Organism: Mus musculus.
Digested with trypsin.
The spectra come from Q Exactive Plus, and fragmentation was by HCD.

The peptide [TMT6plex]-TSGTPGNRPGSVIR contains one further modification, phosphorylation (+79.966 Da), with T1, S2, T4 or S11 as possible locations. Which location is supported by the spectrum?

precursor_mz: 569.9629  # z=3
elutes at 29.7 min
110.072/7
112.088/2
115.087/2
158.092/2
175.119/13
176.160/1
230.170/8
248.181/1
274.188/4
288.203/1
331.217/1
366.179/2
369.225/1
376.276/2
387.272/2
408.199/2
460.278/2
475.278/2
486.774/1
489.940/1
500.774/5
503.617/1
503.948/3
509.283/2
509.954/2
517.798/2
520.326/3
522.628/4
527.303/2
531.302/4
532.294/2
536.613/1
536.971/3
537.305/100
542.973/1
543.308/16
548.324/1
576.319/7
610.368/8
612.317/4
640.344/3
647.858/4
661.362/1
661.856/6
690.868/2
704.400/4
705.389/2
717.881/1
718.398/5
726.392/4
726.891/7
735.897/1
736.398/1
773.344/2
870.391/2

Modification site S11, peptide [TMT6plex]-TSGTPGNRPGS[Phospho]VIR. Looking at b8++ at 500.774 and b4+ at 576.319, the match is with S11, not with T4. S11 accounts for b8++ at 500.774 and b4+ at 576.319, which S2 cannot do. S11, not T1, is consistent with b1+ at 331.217, b8++ at 500.774 and b4+ at 576.319.

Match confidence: 99%
Labelled peaks: y1+ 175.119, y2+ 288.203, y3+ 387.272, b1+ 331.217, b4+ 576.319, b8++ 500.774, y1-NH3+ 158.092, y6-H3PO4+ 610.368, y10-H3PO4++ 517.798, y13-H3PO4++ 640.344, b11-H3PO4++ 612.317, b12-H3PO4++ 661.856, b13-H3PO4++ 718.398, a4+ 548.324, precursor-H3PO4+++ 537.305, immonium R-NH3 112.088, whole tag 230.170